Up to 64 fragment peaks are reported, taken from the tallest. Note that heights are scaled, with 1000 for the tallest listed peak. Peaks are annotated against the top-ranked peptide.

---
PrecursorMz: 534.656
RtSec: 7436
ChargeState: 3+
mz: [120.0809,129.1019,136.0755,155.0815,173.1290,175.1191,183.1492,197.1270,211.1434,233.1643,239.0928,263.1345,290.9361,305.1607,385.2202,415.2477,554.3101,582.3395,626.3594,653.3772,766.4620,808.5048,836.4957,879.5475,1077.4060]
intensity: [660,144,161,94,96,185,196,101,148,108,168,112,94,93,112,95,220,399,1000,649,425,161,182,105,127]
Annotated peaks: immonium F (120.0809); internal GP (155.0815); y1 (175.1191); internal PL-CO (183.1492); internal PL (211.1434); y2-NH3 (305.1607); b3 (385.2202); y4 (582.3395); b6 (626.3594); y5 (653.3772); y6 (766.4620); a8 (808.5048); b8 (836.4957); y7 (879.5475)
Ranked matches: {"RLDLAGPLLAFLFR": 0.99}
Elemental formula: C77H124N20O17; Share of listed intensity explained: 76%; Protein: DNA-directed RNA polymerase II subunit RPB2 (POLR2B, P30876); Protein's organism: Homo sapiens; Neutral mass: 1600.946 Da; Order taken from the database: R1-D3, L4-G6, F11-F13

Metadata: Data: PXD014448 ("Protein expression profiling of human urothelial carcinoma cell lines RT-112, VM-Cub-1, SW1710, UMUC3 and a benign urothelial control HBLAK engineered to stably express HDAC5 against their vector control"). The biological source of the sample is Homo sapiens. The study examines how stable lentiviral overexpression of HDAC5 changes the proteome of four urothelial carcinoma cell lines (RT112, VM-Cub-1, SW1710, UM-UC-3), each compared with its vector-only control. A benign immortalized urothelial cell line (HBLAK) with vector only was included as a non-cancerous reference. Conditions of this sample: strain: VM-CUB-1; material: cultured cells; genotype: HDAC5 overexpression (lentiviral); health: urothelial carcinoma; medium: DMEM GlutaMAX with 10% fetal calf serum. The protein sample was treated with trypsin for digestion. Instrument used: Q Exactive. Fragmentation used: HCD.